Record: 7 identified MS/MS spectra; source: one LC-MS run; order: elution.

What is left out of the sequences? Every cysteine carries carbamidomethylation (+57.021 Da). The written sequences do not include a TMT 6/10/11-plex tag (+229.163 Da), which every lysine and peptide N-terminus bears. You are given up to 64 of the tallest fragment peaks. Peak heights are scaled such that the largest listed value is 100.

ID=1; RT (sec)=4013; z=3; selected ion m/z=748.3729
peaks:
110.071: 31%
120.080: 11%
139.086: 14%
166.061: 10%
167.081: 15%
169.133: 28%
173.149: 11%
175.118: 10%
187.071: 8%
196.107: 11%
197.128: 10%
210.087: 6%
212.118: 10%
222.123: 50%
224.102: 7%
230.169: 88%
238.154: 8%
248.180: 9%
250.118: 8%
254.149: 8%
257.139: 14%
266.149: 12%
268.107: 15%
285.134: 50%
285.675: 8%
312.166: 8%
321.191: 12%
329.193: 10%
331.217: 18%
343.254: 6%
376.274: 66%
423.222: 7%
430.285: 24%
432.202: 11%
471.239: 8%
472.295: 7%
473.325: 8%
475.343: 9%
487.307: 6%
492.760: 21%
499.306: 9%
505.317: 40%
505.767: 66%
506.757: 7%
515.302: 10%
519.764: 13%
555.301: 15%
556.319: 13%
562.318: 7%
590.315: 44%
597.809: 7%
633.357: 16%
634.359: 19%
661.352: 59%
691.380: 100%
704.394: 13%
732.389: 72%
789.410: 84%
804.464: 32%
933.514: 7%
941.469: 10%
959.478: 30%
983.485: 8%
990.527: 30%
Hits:
#1 TVCAAGTS(+79.97)PVGEIGEEK | probable, 85%
#2 TVCAAGT(+79.97)SPVGEIGEEK | unlikely, 15%
The peaks do not settle the modification site.
Neutral mass: 2242.097 Da
Residues whose order the peaks leave open: T7-V10
Peak assignments (first sequence): 169.133 internal PV-CO | 187.071 internal GE | 197.128 internal PV | 230.169 intact tag | 254.149 internal PVG | 331.217 b(1) | 376.274 y(1) | 430.285 b(2) | 487.307 y(2)-H2O | 505.317 y(2) | 562.318 a(3) | 590.315 b(3) | 633.357 a(4) | 634.359 y(3) | 661.352 b(4) | 691.380 y(4) | 704.394 a(5) | 732.389 b(5) | 789.410 b(6) | 804.464 y(5) | 933.514 y(6) | 959.478 b(8)-H3PO4 | 990.527 y(7)

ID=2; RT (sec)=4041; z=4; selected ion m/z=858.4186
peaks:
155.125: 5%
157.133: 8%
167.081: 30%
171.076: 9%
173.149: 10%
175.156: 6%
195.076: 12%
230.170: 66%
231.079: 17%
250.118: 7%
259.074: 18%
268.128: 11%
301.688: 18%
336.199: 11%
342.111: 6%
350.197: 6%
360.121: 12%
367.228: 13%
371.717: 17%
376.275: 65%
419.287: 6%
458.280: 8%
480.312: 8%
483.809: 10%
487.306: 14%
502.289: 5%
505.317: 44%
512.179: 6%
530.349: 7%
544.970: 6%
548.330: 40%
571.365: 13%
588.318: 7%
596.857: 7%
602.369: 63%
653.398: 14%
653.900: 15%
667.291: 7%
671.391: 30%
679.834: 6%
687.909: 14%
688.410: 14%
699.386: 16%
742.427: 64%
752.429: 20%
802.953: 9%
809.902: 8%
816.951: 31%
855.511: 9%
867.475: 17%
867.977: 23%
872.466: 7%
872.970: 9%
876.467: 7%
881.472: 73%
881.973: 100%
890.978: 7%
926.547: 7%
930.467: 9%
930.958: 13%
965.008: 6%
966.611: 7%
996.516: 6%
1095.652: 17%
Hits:
#1 HIKEEPLS(+79.97)EEEPCTSTAIAS(+79.97)PEK as its M+1 isotope | confident, 99%
Neutral mass: 3429.645 Da (M+1 peak)
Residues whose order the peaks leave open: S8-E11, P12-S20
Peak assignments: 230.170 intact tag | 301.688 y(3)++ | 336.199 y(4)-H3PO4++ | 367.228 b(1) | 371.717 y(5)-H3PO4++ | 376.275 y(1) | 419.287 b(3)++ | 480.312 b(2) | 483.809 b(4)++ | 487.306 y(2)-H2O | 505.317 y(2) | 548.330 b(5)++ | 596.857 b(6)++ | 602.369 y(3) | 653.398 b(7)++ | 653.900 b(7)++ 13C | 671.391 y(4)-H3PO4 | 687.909 b(8)-H3PO4++ | 688.410 b(8)-H3PO4++ 13C | 742.427 y(5)-H3PO4 | 752.429 b(9)-H3PO4++ | 816.951 b(10)-H3PO4++ | 855.511 y(6)-H3PO4 | 881.472 b(11)-H3PO4++ | 881.973 b(11)-H3PO4++ 13C | 926.547 y(7)-H3PO4 | 930.467 b(11)++ | 966.611 b(4) | 1095.652 b(5)

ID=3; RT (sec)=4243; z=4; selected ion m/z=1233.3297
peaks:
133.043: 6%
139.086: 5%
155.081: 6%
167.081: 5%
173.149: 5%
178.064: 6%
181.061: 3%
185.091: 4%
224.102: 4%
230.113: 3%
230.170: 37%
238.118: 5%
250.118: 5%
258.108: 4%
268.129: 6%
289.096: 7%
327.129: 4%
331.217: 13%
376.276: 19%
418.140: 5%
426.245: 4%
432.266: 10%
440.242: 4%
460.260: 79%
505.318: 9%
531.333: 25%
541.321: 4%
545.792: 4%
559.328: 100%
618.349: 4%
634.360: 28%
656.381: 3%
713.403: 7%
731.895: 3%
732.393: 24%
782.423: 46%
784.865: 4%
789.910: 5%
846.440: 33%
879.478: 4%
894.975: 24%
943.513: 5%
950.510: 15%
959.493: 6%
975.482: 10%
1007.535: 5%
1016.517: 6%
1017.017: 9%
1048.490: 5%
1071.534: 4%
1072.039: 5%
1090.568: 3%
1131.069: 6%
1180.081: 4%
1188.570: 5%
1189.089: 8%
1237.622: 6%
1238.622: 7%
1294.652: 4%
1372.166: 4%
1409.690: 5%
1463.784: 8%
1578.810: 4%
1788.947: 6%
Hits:
#1 TEVPGS(+79.97)PAGTEGNCQEATGP(+15.99)STVDTQNEPLDMKEPDEEK as its M+2 isotope | confident, 99%
Neutral mass: 4929.290 Da (M+2 peak)
Residues whose order the peaks leave open: S6-A8, G9-D24, T25-Q26, P29-L30, M32-K33, P35-D36
Peak assignments: 133.043 imm(C(cam)) | 155.081 internal PG | 230.113 internal TQ | 230.170 intact tag | 258.108 internal QE | 289.096 internal CQ | 331.217 b(1) | 376.276 y(1) | 418.140 internal CQE | 432.266 a(2) | 460.260 b(2) | 505.318 y(2) | 531.333 a(3) | 541.321 b(3)-H2O | 559.328 b(3) | 618.349 internal MKE | 634.360 y(3) | 656.381 b(4) | 713.403 b(5) | 732.393 y(8)++ | 782.423 b(6)-H3PO4 | 789.910 y(9)++ | 846.440 y(5) | 879.478 b(7)-H3PO4 | 894.975 y(11)++ | 943.513 internal PLDMKE | 950.510 b(8)-H3PO4 | 959.493 y(12)++ | 975.482 y(6) | 1007.535 b(9)-H3PO4 | 1016.517 y(13)++ | 1017.017 y(13)++ 13C | 1048.490 b(8) | 1071.534 y(14)-H2O++ | 1072.039 y(14)-NH3++ | 1131.069 y(15)++ | 1180.081 y(16)-NH3++ | 1237.622 b(11)-H3PO4 | 1238.622 b(11)-H3PO4 13C | 1294.652 b(12)-H3PO4 | 1463.784 y(8) | 1578.810 y(9) | 1788.947 y(11)

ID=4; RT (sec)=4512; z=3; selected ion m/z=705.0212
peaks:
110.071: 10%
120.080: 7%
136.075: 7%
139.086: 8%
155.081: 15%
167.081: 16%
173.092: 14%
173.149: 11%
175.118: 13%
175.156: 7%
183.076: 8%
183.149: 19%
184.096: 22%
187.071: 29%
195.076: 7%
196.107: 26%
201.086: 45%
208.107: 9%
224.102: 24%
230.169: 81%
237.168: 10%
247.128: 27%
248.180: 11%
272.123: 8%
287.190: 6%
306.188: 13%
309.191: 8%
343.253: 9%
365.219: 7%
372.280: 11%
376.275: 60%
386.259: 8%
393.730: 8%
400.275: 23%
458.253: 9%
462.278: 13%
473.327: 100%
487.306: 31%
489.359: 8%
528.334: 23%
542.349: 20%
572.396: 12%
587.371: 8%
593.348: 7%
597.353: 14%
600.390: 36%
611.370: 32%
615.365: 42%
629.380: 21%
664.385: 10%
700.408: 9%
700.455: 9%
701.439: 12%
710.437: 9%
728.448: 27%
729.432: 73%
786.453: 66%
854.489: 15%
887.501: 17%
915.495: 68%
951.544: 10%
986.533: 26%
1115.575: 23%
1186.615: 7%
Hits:
#1 LGSLEGEAEAEASS(+79.97)PK | probable, 95%
Neutral mass: 2112.042 Da
Residues whose order the peaks leave open: E11-S14
Peak assignments: 173.092 internal EA-CO | 183.076 internal EA-H2O | 187.071 internal EG | 201.086 internal EA | 230.169 intact tag | 237.168 y(2)++ | 272.123 internal AEA | 343.253 b(1) | 372.280 a(2) | 376.275 y(1) | 400.275 b(2) | 473.327 y(2) | 487.306 b(3) | 542.349 y(3)-H3PO4 | 572.396 a(4) | 600.390 b(4) | 629.380 y(4)-H3PO4 | 701.439 a(5) | 729.432 b(5) | 786.453 b(6) | 887.501 a(7) | 915.495 b(7) | 986.533 b(8) | 1115.575 b(9) | 1186.615 b(10)

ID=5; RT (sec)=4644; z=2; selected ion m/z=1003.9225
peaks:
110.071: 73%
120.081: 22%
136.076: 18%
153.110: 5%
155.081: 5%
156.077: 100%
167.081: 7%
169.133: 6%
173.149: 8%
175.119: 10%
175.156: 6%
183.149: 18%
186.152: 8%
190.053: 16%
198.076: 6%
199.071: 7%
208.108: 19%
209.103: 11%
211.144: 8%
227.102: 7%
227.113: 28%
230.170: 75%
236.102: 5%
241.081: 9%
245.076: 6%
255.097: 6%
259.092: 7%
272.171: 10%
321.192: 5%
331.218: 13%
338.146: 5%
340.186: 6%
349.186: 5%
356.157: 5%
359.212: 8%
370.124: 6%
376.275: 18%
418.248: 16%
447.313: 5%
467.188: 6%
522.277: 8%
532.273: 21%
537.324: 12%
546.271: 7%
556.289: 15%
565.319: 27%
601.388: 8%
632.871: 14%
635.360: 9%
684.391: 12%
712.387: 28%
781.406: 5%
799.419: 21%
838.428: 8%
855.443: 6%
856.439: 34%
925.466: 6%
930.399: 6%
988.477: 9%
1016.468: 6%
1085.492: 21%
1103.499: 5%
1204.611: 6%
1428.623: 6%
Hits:
#1 TSFFSGCS(+79.97)PIEEEAH | confident, 99%
Neutral mass: 2005.830 Da
Residues whose order the peaks leave open: S8-E12
Peak assignments: 110.071 imm(H) | 120.081 imm(F) | 156.077 y(1) | 183.149 internal PI-CO | 209.103 y(2)-H2O | 211.144 internal PI | 227.113 y(2) | 230.170 intact tag | 241.081 internal EE-H2O | 259.092 internal EE | 331.218 b(1) | 338.146 y(3)-H2O | 340.186 internal PIE | 356.157 y(3) | 418.248 b(2) | 467.188 y(4)-H2O | 537.324 a(3) | 565.319 b(3) | 684.391 a(4) | 712.387 b(4) | 781.406 b(5)-H2O | 799.419 b(5) | 838.428 b(6)-H2O | 856.439 b(6) | 988.477 a(7) | 1016.468 b(7) | 1085.492 b(8)-H3PO4

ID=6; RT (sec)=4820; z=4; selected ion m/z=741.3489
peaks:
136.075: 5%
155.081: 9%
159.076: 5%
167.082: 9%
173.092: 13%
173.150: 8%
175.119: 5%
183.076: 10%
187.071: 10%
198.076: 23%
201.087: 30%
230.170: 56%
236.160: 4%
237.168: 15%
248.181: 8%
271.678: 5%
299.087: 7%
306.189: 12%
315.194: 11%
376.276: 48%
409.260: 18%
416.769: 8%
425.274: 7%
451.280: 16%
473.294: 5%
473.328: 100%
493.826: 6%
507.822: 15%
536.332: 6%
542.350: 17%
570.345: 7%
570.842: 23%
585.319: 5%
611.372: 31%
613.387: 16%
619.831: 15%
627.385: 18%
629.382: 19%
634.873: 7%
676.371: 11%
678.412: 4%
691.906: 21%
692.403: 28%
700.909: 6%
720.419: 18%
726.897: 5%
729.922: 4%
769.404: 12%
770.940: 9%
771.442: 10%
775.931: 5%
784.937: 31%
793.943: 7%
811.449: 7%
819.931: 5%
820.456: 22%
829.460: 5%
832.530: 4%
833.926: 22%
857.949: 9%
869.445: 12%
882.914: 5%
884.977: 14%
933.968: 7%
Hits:
#1 SSKAS(+79.97)LGS(+79.97)LEGEAEAEASS(+79.97)PK | probable, 95%
Neutral mass: 2961.366 Da
Residues whose order the peaks leave open: S1-A4, S5-G7, S8-E12, A13-S19
Peak assignments: 230.170 intact tag | 237.168 y(2)++ | 271.678 y(3)-H3PO4++ | 315.194 y(4)-H3PO4++ | 376.276 y(1) | 416.769 b(4)++ | 451.280 b(5)-H3PO4++ | 473.328 y(2) | 507.822 b(6)-H3PO4++ | 536.332 b(7)-H3PO4++ | 542.350 y(3)-H3PO4 | 585.319 b(7)++ | 619.831 b(8)-H3PO4++ | 629.382 y(4)-H3PO4 | 676.371 b(9)-H3PO4++ | 769.404 b(11)-H3PO4++ | 829.460 y(6)-H3PO4 | 832.530 b(4) | 833.926 b(12)-H3PO4++ | 869.445 b(13)-H3PO4++ | 882.914 b(12)++ | 933.968 b(14)-H3PO4++

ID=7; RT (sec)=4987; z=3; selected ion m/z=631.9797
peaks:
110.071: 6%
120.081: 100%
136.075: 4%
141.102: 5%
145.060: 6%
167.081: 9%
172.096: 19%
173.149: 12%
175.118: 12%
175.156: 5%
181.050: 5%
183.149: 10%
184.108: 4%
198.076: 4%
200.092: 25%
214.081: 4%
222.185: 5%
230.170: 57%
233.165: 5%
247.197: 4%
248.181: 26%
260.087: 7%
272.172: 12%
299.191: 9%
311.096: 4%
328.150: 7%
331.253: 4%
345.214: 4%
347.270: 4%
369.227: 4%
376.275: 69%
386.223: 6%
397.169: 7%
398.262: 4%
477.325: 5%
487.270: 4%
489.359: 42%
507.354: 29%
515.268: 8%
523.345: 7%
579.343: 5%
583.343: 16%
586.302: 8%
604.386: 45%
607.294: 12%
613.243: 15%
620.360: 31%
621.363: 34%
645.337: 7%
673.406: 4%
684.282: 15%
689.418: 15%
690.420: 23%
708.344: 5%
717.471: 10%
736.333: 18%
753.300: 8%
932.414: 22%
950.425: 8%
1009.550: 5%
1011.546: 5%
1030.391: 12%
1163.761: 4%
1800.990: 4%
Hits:
#1 S(+79.97)SEASSGDFLDLK | probable, 90%
#2 SS(+79.97)EASSGDFLDLK | unlikely, 10%
The peaks do not settle the modification site.
Neutral mass: 1892.917 Da
Residues whose order the peaks leave open: S2-E3, S5-D8
Peak assignments (first sequence): 120.081 imm(F) | 145.060 internal SG | 230.170 intact tag | 260.087 internal SGD | 376.275 y(1) | 386.223 b(2)-H3PO4 | 397.169 b(1) | 489.359 y(2) | 515.268 b(3)-H3PO4 | 586.302 b(4)-H3PO4 | 604.386 y(3) | 613.243 b(3) | 684.282 b(4) | 717.471 y(4) | 753.300 b(5)-H2O | 932.414 b(8)-H3PO4 | 1030.391 b(8)

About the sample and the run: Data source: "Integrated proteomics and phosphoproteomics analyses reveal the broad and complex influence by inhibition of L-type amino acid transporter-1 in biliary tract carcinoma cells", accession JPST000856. The sample was sourced from Homo sapiens. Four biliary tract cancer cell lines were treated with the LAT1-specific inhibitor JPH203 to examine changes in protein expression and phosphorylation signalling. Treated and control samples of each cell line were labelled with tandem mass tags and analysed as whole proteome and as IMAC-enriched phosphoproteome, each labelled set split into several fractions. Experimental condition: strain: HuCCT1; material: biliary tract cancer cells; extract: IMAC phosphopeptide enrichment. Digestion enzyme: trypsin. Analysis was carried out on Q Exactive.